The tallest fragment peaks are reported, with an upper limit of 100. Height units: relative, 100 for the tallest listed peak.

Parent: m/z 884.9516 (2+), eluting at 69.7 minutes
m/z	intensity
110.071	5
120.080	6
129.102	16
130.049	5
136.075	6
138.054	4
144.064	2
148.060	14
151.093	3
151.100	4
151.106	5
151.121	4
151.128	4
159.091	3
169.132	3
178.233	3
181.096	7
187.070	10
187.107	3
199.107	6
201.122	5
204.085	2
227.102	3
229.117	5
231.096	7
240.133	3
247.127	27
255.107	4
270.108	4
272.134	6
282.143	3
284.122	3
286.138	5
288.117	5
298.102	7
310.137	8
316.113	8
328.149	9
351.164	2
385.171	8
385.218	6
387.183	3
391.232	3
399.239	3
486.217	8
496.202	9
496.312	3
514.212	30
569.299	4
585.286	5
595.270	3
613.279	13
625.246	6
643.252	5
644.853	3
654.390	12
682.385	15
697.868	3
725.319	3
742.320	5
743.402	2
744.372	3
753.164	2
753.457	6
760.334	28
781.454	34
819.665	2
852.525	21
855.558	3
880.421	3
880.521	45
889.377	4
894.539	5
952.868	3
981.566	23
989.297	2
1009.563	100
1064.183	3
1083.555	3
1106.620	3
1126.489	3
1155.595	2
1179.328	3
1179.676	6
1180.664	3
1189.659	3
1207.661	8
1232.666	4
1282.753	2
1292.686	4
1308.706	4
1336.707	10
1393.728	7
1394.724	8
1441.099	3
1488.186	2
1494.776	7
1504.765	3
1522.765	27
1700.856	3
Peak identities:
148.06	y1 +E
247.13	y2 +V
760.33	y7
889.38	y8 +E
272.13	b2 +DR
385.22	b3 +L
569.30	b5 +PS
682.39	b6 +I
781.45	b7 +V
880.52	b8 +V
1009.56	b9 +E
1106.62	b10 +P
1207.66	b11 +T
1336.71	b12 +E
1393.73	b13 +G
1522.77	b14 +E
130.05	y1-H2O
229.12	y2-H2O
742.32	y7-H2O
255.11	b2-NH3
1189.66	b11-H2O
1504.77	b14-H2O
654.39	a6
753.46	a7
852.53	a8
981.57	a9
1179.68	a11
1308.71	a12
1494.78	a14
181.10	internal PT-H2O
187.07	internal EG
199.11	internal PT
201.12	internal SI
227.10	internal EP
231.10	internal TE
270.11	internal TEG-H2O
286.14	internal GEV
288.12	internal TEG
298.10	internal EGE-H2O
310.14	internal EPT-H2O
316.11	internal EGE
328.15	internal EPT
385.17	internal PTEG
496.31	internal PSIVV
514.21	internal PTEGE
613.28	internal PTEGEV
1394.72	b13 iso1
What it could be:
1. DRLPSIVVEPTEGEVE [99%]
Modifications: none
Monoisotopic mass: 1767.8891 Da
Intensity explained: 75%
Backbone bonds with an ion: 13 of 15
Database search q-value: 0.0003
Protein's organism: Homo sapiens
Precursor neutral mass: 1767.889 Da

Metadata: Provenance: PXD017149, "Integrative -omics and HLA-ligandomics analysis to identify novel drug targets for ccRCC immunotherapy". Sample species: Homo sapiens. HLA ligandomics of clear cell renal cell carcinoma tumors, paired non-tumor kidney tissue and benign tissues was used to find tumor-exclusive HLA-presented peptides. These were intersected with ccRCC-enriched pathway genes from transcriptomics to propose immunotherapy targets. Keep in mind that nobody digested this sample with a protease before measuring it. Recorded with HCD fragmentation (instrument: LTQ Orbitrap).